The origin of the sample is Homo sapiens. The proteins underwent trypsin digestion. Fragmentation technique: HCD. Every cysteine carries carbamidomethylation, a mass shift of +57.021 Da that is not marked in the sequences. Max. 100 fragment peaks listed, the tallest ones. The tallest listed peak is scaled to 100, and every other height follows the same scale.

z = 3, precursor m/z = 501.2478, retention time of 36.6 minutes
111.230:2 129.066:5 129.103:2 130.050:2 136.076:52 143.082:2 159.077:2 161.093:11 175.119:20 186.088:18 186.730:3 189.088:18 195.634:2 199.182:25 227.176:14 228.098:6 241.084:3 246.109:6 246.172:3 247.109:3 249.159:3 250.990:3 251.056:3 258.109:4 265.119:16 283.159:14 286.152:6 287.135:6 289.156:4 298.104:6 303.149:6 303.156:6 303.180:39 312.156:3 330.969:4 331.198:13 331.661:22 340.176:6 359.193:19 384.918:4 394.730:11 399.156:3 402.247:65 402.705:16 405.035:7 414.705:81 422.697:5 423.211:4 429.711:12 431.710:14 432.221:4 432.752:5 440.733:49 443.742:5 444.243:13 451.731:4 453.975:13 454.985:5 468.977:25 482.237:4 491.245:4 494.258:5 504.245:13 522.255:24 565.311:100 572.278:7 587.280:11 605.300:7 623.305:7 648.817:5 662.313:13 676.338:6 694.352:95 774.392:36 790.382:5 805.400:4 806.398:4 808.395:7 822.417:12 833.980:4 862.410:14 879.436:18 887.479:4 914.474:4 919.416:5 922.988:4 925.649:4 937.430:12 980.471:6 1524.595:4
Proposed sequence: TSGLYTGQEYVQR [0.99]
Modified residues: none
Elemental formula: C65H100N18O23
Matched intensity: 60%
Bonds covered: 11 of 12
From protein: V-type proton ATPase 116 kDa subunit a 2 (ATP6V0A2, Q9Y487)
Observed mass: 1500.722 Da
Annotated peaks:
y4	565.311
y5	694.352
y3	402.247
immonium Y	136.076
y2	303.180
b5	522.255
y1	175.119
b4	359.193
b2	189.088
y7	879.436
int(GQ)	186.088
y6-H2O 2+	402.705
int(YT)	265.119
y7-NH3	862.410
y4 2+	283.159
y7-NH3 2+	431.710
b5-H2O	504.245
b7-H2O	662.313
a4	331.198
y6	822.417
b9	937.430
a2	161.093
b6	623.305
b8	808.395
y9 2+	572.278
b6-H2O	605.300
b3	246.109
y2-NH3	286.152
y5-H2O	676.338
b3-H2O	228.098
int(TGQ)	287.135
b8-H2O	790.382
y11-NH3 2+	648.817
b9-H2O	919.416
y8-NH3 2+	482.237
int(QE)	258.109
int(YT-H2O)	247.109
int(TG)	159.077